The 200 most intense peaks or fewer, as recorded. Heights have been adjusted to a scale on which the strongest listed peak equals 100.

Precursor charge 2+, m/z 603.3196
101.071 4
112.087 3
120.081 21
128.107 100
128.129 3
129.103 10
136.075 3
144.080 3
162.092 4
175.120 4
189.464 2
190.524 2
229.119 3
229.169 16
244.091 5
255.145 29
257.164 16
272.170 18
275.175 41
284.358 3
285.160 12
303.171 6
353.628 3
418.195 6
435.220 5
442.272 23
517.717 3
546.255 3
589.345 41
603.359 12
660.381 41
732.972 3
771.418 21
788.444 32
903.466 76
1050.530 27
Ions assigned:
* 175.120 = y1 +R
* 272.170 = y2 +P
* 442.272 = y4 +GL
* 589.345 = y5 +F
* 660.381 = y6 +A
* 788.444 = y7 +Q
* 903.466 = y8 +D
* 1050.530 = y9 +F
* 303.171 = b2 +(ac)-LF
* 418.195 = b3 +D
* 546.255 = b4 +Q
* 255.145 = y2-17
* 771.418 = y7-17
* 285.160 = b2-18
* 128.107 = a1
* 275.175 = a2
* 244.091 = int. DQ
* 101.071 = immonium Q
* 112.087 = immonium R-17
* 120.081 = immonium F
Best candidate: (ac)-LFDQAFGLPR
Reliability: highly likely
Modified residues: acetylation on the N-terminus | Formula: C57H84N14O15 | Precursor error: +0.5 ppm | From protein: Heat shock protein beta-1 (HSPB1, P04792) | Location: 28-37 | Neutral mass: 1204.625 Da

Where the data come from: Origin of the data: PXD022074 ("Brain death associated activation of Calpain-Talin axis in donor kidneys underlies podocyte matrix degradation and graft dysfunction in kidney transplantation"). Material from Homo sapiens was analysed. The sample: run type: fraction series; material: kidney cortex biopsy, pooled; fraction: gel slice 19. The digestion used trypsin. Tandem mass spectra were obtained on Q Exactive HF.